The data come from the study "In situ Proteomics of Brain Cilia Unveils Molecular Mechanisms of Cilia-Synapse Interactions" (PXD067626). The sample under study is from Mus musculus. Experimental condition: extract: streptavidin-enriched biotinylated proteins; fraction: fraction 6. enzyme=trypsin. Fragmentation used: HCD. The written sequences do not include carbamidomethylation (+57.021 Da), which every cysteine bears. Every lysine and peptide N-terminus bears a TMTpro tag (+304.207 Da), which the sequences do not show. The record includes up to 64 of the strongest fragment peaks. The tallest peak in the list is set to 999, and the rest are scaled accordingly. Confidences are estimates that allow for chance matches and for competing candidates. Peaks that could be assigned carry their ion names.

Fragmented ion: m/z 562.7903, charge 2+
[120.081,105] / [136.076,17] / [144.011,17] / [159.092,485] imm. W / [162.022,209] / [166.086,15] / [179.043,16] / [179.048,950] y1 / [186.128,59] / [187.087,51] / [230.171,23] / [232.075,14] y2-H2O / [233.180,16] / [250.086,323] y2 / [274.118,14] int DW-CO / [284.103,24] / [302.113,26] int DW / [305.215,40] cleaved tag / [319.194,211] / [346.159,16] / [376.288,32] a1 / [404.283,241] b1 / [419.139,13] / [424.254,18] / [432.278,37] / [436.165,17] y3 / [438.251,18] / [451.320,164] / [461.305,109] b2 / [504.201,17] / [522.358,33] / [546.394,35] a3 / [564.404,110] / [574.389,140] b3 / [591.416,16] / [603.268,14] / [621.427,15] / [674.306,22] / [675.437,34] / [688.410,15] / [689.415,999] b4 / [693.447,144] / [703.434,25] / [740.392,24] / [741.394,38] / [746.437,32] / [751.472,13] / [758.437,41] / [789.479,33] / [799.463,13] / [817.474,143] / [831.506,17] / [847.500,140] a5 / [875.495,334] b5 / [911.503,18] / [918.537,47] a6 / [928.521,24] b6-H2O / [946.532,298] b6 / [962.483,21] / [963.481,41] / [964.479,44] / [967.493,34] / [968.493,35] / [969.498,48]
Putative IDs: {"VGLDWAC": "99%"}
Modified residues: only the fixed ones
Molecular formula: C44[13C]7H78N10[15N]2O14S
Precursor mass error: +0.3 ppm
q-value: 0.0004
Neutral mass: 1123.566 Da
Termini: one end was not made by the enzyme